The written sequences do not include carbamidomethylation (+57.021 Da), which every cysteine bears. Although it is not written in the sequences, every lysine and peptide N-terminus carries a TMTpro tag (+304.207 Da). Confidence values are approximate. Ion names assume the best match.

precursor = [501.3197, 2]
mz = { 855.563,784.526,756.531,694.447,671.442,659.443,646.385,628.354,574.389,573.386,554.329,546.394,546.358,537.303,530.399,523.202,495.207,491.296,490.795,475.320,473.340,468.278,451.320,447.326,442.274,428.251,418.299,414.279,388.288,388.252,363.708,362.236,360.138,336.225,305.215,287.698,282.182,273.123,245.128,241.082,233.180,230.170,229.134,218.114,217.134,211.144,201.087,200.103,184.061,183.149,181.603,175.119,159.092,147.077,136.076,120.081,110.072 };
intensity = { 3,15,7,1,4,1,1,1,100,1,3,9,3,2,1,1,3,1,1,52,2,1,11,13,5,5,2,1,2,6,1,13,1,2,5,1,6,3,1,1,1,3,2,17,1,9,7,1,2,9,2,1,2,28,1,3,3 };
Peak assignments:
m/z 147.08: y1 +Q
m/z 218.11: y2 +A
m/z 428.25: y4 +PL
m/z 362.24: b1 +G
m/z 475.32: b2 +I
m/z 574.39: b3 +V
m/z 671.44: b4 +P
m/z 784.53: b5 +L
m/z 855.56: b6 +A
m/z 200.10: y2-18
m/z 201.09: y2-17
m/z 447.33: a2
m/z 546.39: a3
m/z 756.53: a5
m/z 183.15: int. PL-28
m/z 211.14: int. PL
m/z 282.18: int. PLA
m/z 305.22: cleaved tag
Top candidate: GIVPLAQ
Est. probability: 99%
Other possibilities: n/a
Elemental formula: C40[13C]7H81N9[15N]2O12
Calculated mass: 1000.6242 Da
Bond coverage: 6 of 6
Neutral mass: 1000.625 Da
Termini: one end was not made by the enzyme
Stretches of unproven order: none

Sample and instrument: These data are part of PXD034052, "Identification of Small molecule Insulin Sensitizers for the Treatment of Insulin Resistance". Source species: Mus musculus. Recorded for this sample: multiplex: pooled TMTpro-16plex channels of mixed experimental conditions. Protease used: trypsin. The spectra come from Orbitrap Eclipse, and fragmentation was by HCD.